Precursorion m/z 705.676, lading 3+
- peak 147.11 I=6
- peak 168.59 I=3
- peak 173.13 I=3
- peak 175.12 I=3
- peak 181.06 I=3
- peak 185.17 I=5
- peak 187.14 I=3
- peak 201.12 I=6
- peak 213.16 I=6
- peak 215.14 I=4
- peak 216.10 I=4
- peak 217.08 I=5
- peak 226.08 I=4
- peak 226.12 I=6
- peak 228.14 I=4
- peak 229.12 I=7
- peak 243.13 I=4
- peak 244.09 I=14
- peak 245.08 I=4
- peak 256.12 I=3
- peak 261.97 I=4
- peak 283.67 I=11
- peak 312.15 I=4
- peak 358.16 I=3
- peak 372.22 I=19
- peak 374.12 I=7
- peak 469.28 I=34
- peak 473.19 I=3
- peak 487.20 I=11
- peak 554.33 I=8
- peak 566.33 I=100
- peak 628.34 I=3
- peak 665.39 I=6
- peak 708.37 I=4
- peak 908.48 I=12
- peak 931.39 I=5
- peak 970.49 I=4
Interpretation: IDEEVSEEYLNEVPPPQK [0.99]
Molecular formula: C93H143N21O35; Bonds covered: 10 of 17; Precursor neutral mass: 2114.006 Da; Residues whose order the peaks leave open: I1-D2, V5-E8, Y9-L10, N11-E12, P16-Q17
Peak identities: 147.11 = y1, 372.22 = y3, 469.28 = y4, 566.33 = y5, 283.67 = y5²⁺, 665.39 = y6, 908.48 = y8, 229.12 = b2, 358.16 = b3, 487.20 = b4, 931.39 = b8, 201.12 = a2, 216.10 = int(NE-CO), 217.08 = int(SE), 226.08 = int(NE-H2O), 226.12 = int(PQ), 228.14 = int(LN), 244.09 = int(NE), 245.08 = int(DE), 374.12 = int(DEE), 473.19 = int(DEEV)

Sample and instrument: The sample was prepared from Trichoplax sp. H2. Recorded for this sample: material: whole animals. Protein cleavage by trypsin. Instrument and fragmentation method: Q Exactive, HCD.